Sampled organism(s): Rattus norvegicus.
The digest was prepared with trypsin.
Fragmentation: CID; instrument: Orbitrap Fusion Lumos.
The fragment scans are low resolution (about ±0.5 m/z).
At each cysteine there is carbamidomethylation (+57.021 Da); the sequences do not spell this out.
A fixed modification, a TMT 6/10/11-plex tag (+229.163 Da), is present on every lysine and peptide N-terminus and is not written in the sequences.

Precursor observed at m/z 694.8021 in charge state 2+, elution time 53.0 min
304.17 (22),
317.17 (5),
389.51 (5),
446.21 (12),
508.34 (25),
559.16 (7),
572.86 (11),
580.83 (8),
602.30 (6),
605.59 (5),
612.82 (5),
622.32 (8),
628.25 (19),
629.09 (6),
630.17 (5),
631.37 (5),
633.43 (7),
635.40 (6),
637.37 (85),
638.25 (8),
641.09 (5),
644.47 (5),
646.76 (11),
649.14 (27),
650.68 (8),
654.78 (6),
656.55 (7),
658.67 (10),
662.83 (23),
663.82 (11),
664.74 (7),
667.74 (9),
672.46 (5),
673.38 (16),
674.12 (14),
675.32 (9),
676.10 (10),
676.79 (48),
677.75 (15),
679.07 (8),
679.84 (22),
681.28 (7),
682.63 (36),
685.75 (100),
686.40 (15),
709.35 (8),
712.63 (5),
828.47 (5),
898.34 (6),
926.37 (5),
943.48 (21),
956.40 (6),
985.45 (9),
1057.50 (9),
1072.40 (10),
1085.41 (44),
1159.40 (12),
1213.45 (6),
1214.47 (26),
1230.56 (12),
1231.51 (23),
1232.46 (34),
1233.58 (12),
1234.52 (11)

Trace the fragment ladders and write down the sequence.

The 2+ precursor ion, m/z 694.8021, has neutral mass 1387.590 Da.

y series, C-terminal residue first, counted from water plus a proton (19.018):
y2 304.17: +285.15 = tentatively E + R, or V + W, order unknown
y 898.34: +594.17 = a stretch of undetermined residues
y 985.45: +87.11 = S
y 1072.40: +86.95 = S
Whole peptide (MH+) minus the last y ion: 316.20 = S with the terminal +229.16

b series, read from the N-terminus, beginning at a proton (1.007):
b1 317.17: +316.16 = S with the terminal +229.16
b 622.32: +305.15 = a stretch of undetermined residues
b 709.35: +87.03 = S
b 956.40: +247.05 = tentatively C(+57.02) + S, order unknown
b 1085.41: +129.01 = E
b 1214.47: +129.06 = E
(MH+ - H2O) less the final b ion: 156.12 = R

Between the cleavages of b 622.32 and y 898.34, by the precursor mass: 131.06 = M

These singly charged ions give only part of the sequence: SSSMS[247.05]EER.

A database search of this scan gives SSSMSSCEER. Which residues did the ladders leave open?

Gap 247.05 -> SC(cam) (247.063)
Peptide mass: 1387.591 Da (calculated).

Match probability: 0.99
Interpreted peaks: 685.75 [parent-18^2+], 1085.41 [b8], 1214.47 [b9], 304.17 [y2], 1072.40 [y9], 985.45 [y8], 709.35 [b5], 622.32 [b4], 681.28 [a5], 956.40 [b7], 898.34 [y7], 317.17 [b1]